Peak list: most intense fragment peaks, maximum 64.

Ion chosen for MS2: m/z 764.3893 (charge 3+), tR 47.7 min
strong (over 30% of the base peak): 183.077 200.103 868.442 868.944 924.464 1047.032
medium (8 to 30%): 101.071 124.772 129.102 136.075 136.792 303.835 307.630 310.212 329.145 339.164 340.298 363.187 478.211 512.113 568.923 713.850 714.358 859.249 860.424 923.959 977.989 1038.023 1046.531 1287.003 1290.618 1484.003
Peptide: AQEVQPVIHDLNEQLVDSEK (high)
PTMs: none
Formula: C98H159N27O36
Calculated mass: 2290.1441 Da
Precursor mass error: +0.9 ppm
Share of listed intensity explained: 59%
Bond coverage: 6 of 19
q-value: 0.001
Taxon: Clostridioides difficile
Observed mass: 2290.146 Da
Ion assignments: 200.103 is b2, 868.944 is y15^2+i, 183.077 is b2-NH3, 868.442 is y15^2, 329.145 is b3, 923.959 is y16-NH3^2, 1038.023 is y18-NH3^2, 478.211 is y4, 363.187 is y3, 714.358 is y12^2+i, 1046.531 is y18^2, 310.212 is internal-PVI, 713.850 is y12^2, 101.071 is immonium Q, 129.102 is y1-H2O

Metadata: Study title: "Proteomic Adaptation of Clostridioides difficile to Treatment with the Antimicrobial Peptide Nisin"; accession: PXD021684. Origin (species): Clostridioides difficile 630. Sample conditions: strain: 630Δerm; genotype: wild type; material: cells; medium: brain heart infusion; treatment: none (control, before nisin); time: 0 min; extract: membrane fraction; method: Q Exactive, top10 DDA. The proteins had been digested by trypsin. Ion dissociation was performed by HCD.